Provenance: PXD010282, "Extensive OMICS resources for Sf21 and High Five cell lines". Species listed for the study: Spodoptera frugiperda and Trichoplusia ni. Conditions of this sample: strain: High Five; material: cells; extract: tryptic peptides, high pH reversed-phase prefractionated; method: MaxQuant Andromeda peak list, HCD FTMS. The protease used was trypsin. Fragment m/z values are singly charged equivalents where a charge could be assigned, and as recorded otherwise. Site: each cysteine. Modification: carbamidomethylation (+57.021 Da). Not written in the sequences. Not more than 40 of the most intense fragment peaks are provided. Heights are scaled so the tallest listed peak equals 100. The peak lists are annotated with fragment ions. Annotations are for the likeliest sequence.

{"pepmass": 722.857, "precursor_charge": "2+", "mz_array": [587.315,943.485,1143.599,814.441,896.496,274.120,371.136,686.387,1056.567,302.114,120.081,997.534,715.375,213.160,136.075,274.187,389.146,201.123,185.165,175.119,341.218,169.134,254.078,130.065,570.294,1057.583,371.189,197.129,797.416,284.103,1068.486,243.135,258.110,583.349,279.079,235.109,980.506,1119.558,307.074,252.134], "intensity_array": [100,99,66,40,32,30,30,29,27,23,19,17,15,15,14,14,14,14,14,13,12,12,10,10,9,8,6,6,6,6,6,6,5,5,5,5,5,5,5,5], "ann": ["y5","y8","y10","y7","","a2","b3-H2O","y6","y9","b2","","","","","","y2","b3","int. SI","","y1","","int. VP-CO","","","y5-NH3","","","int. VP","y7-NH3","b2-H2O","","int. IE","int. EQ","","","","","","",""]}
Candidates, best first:
#1 DWSIEQVPSEVR [99%]
Theoretical neutral mass: 1443.6994 Da
Bond coverage: 8 of 11
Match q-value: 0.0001
Source protein: TBC1 domain family member 5 (LOC113500430, A0A7E5W974)
Protein's organism: Trichoplusia ni
Precursor neutral mass: 1443.699 Da